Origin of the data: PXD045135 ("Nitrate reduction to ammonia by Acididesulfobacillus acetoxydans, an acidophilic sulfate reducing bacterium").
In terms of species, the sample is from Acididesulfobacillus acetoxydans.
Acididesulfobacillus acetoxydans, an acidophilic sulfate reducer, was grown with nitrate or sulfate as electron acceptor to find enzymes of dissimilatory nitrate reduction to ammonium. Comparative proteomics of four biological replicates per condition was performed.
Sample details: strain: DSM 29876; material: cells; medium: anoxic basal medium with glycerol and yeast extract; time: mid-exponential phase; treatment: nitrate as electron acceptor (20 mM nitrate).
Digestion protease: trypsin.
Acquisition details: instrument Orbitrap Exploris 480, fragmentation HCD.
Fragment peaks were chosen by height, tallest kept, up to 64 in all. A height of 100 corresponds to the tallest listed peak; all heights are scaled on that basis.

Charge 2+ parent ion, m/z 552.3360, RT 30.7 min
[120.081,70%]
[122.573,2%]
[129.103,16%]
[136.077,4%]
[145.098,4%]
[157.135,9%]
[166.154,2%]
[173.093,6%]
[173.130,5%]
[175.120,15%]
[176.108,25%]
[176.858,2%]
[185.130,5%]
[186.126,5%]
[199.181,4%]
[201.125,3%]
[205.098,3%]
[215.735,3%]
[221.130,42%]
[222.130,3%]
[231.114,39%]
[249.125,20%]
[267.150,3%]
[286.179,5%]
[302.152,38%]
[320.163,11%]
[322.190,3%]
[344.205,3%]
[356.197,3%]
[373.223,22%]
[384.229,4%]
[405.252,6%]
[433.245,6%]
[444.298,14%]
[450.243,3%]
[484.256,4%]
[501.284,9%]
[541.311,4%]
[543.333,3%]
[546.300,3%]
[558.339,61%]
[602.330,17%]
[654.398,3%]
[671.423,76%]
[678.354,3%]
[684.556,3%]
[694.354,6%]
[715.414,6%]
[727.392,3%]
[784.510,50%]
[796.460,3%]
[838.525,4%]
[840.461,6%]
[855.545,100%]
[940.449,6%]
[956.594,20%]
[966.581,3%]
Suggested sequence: FTALLNGVLR
Certainty: 99%
Other possibilities: none
Intensity explained: 77% | Backbone bonds with an ion: 7 of 9
Peak assignments: 120.081 = immonium F; 145.098 = TA-28 internal; 157.135 = AL-28 internal; 173.093 = TA internal; 175.120 = y1; 185.130 = AL internal; 221.130 = a2; 231.114 = b2-18; 249.125 = b2; 286.179 = TAL internal; 302.152 = b3-18; 320.163 = b3; 384.229 = LNGV internal; 405.252 = a4; 433.245 = b4; 444.298 = y4; 541.311 = y5-17; 543.333 = p-18^2; 558.339 = y5; 654.398 = y6-17; 671.423 = y6; 784.510 = y7; 838.525 = y8-17; 855.545 = y8; 956.594 = y9
Likely also present: GKYTVEFDLTQPTR, 3+, precursor 552.29. Ions: 186.126 = b2; 373.223 = y3; 501.284 = y4; 602.330 = y5; 678.354 = b6; 715.414 = y6; 940.449 = b8